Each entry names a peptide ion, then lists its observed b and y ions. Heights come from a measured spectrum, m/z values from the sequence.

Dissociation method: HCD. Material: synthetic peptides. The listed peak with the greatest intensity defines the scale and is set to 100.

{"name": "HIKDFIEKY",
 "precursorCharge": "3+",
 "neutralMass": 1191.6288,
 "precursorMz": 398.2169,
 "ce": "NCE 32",
 "data": [[182.0812,62,"y1"],[247.6397,46,"b4++"],[251.1503,100,"b2"],[276.6550,2,"y4++"],[310.1761,70,"y2"],[321.1739,22,"b5++"],[377.7159,6,"b6++"],[379.2452,10,"b3"],[439.2187,36,"y3"],[442.2372,4,"b7++"],[471.7502,2,"y7++"],[494.2722,38,"b4"],[506.2847,6,"b8++"],[552.3028,18,"y4"],[641.3406,34,"b5"],[699.3712,4,"y5"],[754.4246,12,"b6"],[814.3981,4,"y6"],[883.4672,8,"b7"]]}

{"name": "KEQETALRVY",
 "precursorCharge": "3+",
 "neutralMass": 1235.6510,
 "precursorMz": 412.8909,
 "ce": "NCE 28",
 "data": [[182.0812,14,"y1"],[258.1448,4,"b2"],[275.6710,3,"y4++"],[281.1496,3,"y2"],[308.6505,3,"b5++"],[311.1896,2,"y5++"],[386.2034,14,"b3"],[437.2507,31,"y3"],[478.7616,10,"b8++"],[515.2460,23,"b4"],[528.2958,2,"b9++"],[550.3348,100,"y4"],[616.2937,11,"b5"],[621.3719,77,"y5"],[687.3308,5,"b6"],[722.4196,13,"y6"]]}

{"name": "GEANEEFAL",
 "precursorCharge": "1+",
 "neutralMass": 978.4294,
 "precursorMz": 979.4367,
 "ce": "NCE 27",
 "data": [[132.1019,4,"y1"],[187.0713,50,"b2"],[203.1390,12,"y2"],[258.1085,51,"b3"],[350.2074,16,"y3"],[372.1514,36,"b4"],[479.2500,17,"y4"],[501.1940,93,"b5"],[608.2926,11,"y5"],[630.2366,93,"b6"],[777.3050,100,"b7"],[793.3727,7,"y7"],[848.3421,89,"b8"]]}

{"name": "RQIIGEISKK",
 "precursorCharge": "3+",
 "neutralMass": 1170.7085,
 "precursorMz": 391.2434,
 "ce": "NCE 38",
 "data": [[147.1128,16,"y1"],[238.1656,2,"y4++"],[275.2078,18,"y2"],[285.1670,100,"b2"],[362.2398,34,"y3"],[398.2510,90,"b3"],[475.3239,15,"y4"],[511.3351,4,"b4"],[568.3566,15,"b5"],[604.3665,3,"y5"],[661.3879,22,"y6"],[697.3992,10,"b6"]]}

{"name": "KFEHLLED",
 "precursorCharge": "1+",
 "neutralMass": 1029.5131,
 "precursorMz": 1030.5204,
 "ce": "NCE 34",
 "data": [[263.0874,3,"y2"],[276.1707,5,"b2"],[405.2133,13,"b3"],[489.2555,2,"y4"],[542.2722,80,"b4"],[626.3144,36,"y5"],[655.3562,100,"b5"],[755.3570,6,"y6"],[768.4403,46,"b6"],[897.4828,30,"b7"],[902.4254,4,"y7"]]}

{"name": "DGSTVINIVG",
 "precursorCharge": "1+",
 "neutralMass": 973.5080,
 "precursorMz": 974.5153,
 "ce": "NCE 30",
 "data": [[260.0877,11,"b3"],[361.1354,27,"b4"],[460.2038,100,"b5"],[573.2878,45,"b6"],[687.3308,50,"b7"],[800.4149,91,"b8"]]}

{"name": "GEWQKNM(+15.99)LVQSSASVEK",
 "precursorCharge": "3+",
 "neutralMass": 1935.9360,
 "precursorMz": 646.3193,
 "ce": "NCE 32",
 "data": [[147.1128,16,"y1"],[187.0713,20,"b2"],[276.1554,19,"y2"],[372.1772,6,"b6++"],[373.1506,9,"b3"],[375.2238,10,"y3"],[445.6949,46,"b7++"],[462.2558,24,"y4"],[467.7456,1,"y9++"],[501.2092,7,"b4"],[502.2369,10,"b8++"],[533.2930,16,"y5"],[551.7711,1,"b9++"],[597.8054,3,"y11++"],[620.3250,30,"y6"],[629.3042,4,"b5"],[707.3570,79,"y7"],[718.8743,16,"y13++"],[743.3471,16,"b6"],[782.9036,4,"y14++"],[835.4156,100,"y8"],[875.9432,7,"y15++"],[890.3825,26,"b7"],[934.4840,33,"y9"],[940.4645,3,"y16++"],[1003.4666,21,"b8"],[1047.5681,6,"y10"],[1102.5350,6,"b9"],[1308.6464,3,"y12"]]}

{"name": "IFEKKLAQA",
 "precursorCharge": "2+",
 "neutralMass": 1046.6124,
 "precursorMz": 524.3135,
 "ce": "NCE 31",
 "data": [[218.1135,12,"y2"],[261.1598,41,"b2"],[289.1506,3,"y3"],[329.7159,3,"y6++"],[394.2372,6,"y7++"],[467.7715,100,"y8++"],[530.3297,21,"y5"],[646.3923,10,"b5"],[658.4246,33,"y6"],[759.4763,8,"b6"],[787.4672,78,"y7"],[830.5134,10,"b7"],[934.5356,38,"y8"]]}

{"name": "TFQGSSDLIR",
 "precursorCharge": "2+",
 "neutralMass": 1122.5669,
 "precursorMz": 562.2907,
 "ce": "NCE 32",
 "data": [[175.1190,15,"y1"],[249.1234,23,"b2"],[288.2030,8,"y2"],[345.6927,1,"y6++"],[377.1819,3,"b3"],[401.2871,19,"y3"],[434.2034,1,"b4"],[438.2327,5,"y8++"],[511.7669,2,"y9++"],[516.3140,9,"y4"],[603.3461,13,"y5"],[690.3781,16,"y6"],[747.3995,100,"y7"],[875.4581,75,"y8"],[1022.5266,1,"y9"]]}